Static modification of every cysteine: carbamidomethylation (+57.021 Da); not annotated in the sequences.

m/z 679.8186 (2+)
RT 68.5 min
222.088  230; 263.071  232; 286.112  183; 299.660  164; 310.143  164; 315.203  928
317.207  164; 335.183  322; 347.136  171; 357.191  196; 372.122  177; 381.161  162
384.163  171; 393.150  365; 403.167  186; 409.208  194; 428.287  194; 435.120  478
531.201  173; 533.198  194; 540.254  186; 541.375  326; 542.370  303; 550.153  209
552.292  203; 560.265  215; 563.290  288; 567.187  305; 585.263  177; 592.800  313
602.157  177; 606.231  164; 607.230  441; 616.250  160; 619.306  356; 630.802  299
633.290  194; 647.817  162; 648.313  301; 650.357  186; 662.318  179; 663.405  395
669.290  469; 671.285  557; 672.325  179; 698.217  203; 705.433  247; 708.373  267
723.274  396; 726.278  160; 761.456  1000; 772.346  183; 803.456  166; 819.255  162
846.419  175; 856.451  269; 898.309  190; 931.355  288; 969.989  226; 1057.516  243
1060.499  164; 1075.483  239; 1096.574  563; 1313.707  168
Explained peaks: y_3 (315.20); y_4 (428.29); y_5 (541.38); y_7 (761.46); y_10 (1096.57); b_2 (263.07); b_4 (435.12); b_8 (931.36); prec-CH4SO(2+) (647.82)
Possible identities:
1. DM(+15.99)GDYGYLLPAK | 99%
Modifications: oxidation on M2 | Molecular formula: C61H91N13O20S | Mass error: +0.2 ppm | Share of listed intensity explained: 24% | Bond coverage: 6 of 11 | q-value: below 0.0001 | Precursor neutral mass: 1357.623 Da

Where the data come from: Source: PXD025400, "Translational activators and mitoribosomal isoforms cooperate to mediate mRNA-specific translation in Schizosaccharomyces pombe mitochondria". The sample originates from Schizosaccharomyces pombe 927. The sample: material: mitochondria; extract: anti-cMyc immunoprecipitate. Proteins were subjected to digestion with trypsin. Tandem mass spectra were obtained on timsTOF Pro.